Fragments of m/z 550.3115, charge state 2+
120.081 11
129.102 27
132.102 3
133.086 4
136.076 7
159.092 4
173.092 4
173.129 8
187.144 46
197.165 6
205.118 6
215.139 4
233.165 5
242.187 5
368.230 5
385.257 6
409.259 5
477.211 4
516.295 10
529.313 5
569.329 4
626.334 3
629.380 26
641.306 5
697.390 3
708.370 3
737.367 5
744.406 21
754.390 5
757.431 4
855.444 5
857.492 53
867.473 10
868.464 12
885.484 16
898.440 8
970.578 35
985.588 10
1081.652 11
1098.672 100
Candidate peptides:
1. TLQEVHFLL: probable, 90%
Precursor error: +1.0 ppm; Bond coverage: 6 of 8; Residues whose order the peaks leave open: T1-L2, E4-V5
Labelled peaks:
m/z 132.102: y1
m/z 529.313: y4
m/z 757.431: y6
m/z 885.484: y7
m/z 215.139: b2
m/z 708.370: b6
m/z 855.444: b7
m/z 867.473: y7-H2O
m/z 868.464: y7-NH3
m/z 187.144: a2
m/z 120.081: Imm-F
Apparently also in the isolation window: KLLDLMPRL, 2+, precursor 549.84. Ions: b2 242.187, y3 385.257, y4 516.295, y5 629.380, y6 744.406, y7 857.492, y8 970.578

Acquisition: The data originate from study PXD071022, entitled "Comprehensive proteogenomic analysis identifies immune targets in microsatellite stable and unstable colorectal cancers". In terms of species, the sample is from Homo sapiens. Conditions of this sample: material: primary tumor tissue (colon); clinical group: colorectal signet ring cell carcinoma; extract: HLA class I peptides (W6/32 immunoprecipitation). Enzyme: none (no digestion step). The instrument used was Orbitrap Ascend.